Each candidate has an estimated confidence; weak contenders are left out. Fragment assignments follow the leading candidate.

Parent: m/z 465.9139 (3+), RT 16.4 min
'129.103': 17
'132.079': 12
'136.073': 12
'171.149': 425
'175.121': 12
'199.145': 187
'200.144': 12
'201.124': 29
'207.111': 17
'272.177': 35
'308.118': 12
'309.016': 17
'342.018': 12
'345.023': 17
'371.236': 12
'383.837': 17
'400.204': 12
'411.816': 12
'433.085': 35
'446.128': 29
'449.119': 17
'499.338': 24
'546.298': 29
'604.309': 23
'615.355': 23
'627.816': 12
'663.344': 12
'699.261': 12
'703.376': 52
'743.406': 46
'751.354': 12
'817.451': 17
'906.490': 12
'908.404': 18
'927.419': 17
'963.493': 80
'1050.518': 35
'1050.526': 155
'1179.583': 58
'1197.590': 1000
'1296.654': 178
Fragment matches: 175.121: y1 +R | 371.236: y3 +VP | 499.338: y4 +K | 743.406: y6 +ED | 963.493: y8 +GY | 1050.518: y9 +S | 1197.590: y10 +F | 1296.654: y11 +V | 199.145: b2 +VV | 1179.583: y10-18 | 171.149: a2 | 136.073: imm(Y)
Interpretation: VVFSGYEDKVPR [almost certain]
Calculated monoisotopic mass: 1394.7194 Da | Precursor mass error: +0.3 ppm | Matched intensity: 75% | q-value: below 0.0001 | Measured neutral mass: 1394.720 Da | Stretches of unproven order: G5-Y6, E7-D8, V10-P11

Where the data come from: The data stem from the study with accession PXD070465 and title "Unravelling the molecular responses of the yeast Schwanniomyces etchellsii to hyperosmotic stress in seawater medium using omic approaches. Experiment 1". Schwanniomyces etchellsii was grown in freshwater-based (YPD) or seawater-based (SW-YPD) medium and sampled at different growth stages. Proteomes were compared to find molecular features behind its halotolerance. The sample: organism: Schwanniomyces etchellsii; strain: CECT 11406; material: yeast cells. For digestion, trypsin was used. The mass spectrometer was TripleTOF 6600+.